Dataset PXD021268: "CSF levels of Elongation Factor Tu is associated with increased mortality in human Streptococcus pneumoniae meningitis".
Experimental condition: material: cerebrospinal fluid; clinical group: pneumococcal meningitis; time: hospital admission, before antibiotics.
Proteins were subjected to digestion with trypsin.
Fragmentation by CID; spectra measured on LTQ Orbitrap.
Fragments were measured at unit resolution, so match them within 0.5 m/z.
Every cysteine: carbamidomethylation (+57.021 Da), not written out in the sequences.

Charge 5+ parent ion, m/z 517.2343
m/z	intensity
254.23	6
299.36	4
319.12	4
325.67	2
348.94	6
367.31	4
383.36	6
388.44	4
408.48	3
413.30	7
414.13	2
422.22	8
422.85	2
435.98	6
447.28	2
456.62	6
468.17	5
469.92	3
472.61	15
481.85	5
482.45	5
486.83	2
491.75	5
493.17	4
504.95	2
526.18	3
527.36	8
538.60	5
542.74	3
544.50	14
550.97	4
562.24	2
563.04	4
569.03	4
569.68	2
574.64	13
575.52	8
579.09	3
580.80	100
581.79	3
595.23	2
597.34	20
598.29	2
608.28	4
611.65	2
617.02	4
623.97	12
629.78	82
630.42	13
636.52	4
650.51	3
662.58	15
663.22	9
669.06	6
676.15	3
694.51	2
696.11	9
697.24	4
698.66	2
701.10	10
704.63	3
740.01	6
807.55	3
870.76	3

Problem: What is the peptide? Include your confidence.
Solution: RPEVDVM(ox)CTAFHDNEETFLKK
Estimated probability: 0.99
Competing matches: none in contention

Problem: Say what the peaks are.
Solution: 388.44 y3, 636.52 y5, 527.36 y13^3, 580.80 y14^3, 629.78 y15^3, 701.10 y17^3, 254.23 b2, 482.45 b4, 597.34 b5, 598.29 b5 13C

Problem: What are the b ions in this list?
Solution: b2, b4 and b5.

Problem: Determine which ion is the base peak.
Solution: The signal at m/z 580.80 is annotated y14^3: the last 14 residues (CTAFHDNEETFLKK), charge 3+.